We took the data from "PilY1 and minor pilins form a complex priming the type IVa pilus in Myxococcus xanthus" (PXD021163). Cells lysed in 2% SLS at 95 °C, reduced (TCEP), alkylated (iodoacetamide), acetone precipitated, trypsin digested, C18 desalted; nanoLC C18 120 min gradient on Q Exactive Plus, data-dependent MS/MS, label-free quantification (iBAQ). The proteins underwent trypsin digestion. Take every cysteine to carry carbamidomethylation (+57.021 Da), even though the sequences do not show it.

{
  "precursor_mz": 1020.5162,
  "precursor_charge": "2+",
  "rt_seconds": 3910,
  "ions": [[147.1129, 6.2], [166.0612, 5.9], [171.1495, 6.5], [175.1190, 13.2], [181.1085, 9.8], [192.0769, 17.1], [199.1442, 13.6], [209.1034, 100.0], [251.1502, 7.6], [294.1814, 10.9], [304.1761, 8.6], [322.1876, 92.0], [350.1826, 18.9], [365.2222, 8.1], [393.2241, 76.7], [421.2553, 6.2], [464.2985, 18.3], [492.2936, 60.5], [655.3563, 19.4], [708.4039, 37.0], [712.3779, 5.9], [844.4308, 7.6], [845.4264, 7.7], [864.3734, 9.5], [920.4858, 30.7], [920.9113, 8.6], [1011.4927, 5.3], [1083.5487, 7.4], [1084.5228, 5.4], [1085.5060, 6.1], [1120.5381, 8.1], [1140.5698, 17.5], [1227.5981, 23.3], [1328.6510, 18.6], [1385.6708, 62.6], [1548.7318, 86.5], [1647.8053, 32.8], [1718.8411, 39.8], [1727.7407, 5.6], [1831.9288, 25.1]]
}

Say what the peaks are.
y1 175.12 | y6 708.40 | y8 920.49 | y9 1083.55 | y10 1140.57 | y11 1227.60 | y12 1328.65 | y13 1385.67 | y14 1548.73 | y15 1647.81 | y16 1718.84 | y17 1831.93 | b2 209.10 | b3 322.19 | b4 393.22 | b5 492.29 | b6 655.36 | b7 712.38 | b11 1120.54 | b3-H2O 304.18 | a2 181.11 | a5 464.30 | int HL 251.15 | int HLAV 421.26

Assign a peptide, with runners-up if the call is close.
AHLAVYGTSGYPDATFTLR
How sure: confident, 99%

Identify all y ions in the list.
y1, y6, y8, y9, y10, y11, y12, y13, y14, y15, y16 and y17.

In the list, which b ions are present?
b2, b3, b4, b5, b6, b7 and b11.

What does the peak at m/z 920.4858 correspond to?
m/z 920.4858 is y8: the last 8 residues (PDATFTLR), charge 1+.